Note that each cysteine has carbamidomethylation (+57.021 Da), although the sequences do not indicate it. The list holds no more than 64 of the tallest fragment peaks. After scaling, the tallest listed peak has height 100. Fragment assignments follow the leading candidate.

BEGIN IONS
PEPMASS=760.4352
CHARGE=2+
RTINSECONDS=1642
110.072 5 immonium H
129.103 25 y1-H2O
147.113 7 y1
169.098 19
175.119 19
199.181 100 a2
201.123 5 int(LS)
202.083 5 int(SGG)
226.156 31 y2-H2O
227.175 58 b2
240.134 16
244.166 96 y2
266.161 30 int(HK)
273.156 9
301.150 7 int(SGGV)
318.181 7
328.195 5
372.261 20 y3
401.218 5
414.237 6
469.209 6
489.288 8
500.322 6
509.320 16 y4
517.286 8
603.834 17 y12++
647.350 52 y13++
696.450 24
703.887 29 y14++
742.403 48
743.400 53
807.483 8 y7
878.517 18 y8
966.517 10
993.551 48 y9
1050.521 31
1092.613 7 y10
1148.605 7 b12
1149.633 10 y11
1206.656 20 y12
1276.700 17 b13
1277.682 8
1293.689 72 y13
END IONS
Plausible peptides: {"ILSGGVDANALHKPK": "99%"}
Elemental formula: C67H114N20O20
Theoretical neutral mass: 1518.8518 Da
Mass error: +2.6 ppm
Matched intensity: 71%
Bonds covered: 12 of 14
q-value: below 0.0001
From protein: Transcription termination factor Rho (rho, Q1D0P8)
Organism: Myxococcus xanthus
Observed mass: 1518.856 Da

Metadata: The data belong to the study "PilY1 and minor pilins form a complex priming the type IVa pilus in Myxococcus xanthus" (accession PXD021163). Species sampled: Myxococcus xanthus DK 1622. Sample conditions: strain: DK1622 derivative. Proteins were cut into peptides with trypsin. Analysis was carried out on Q Exactive.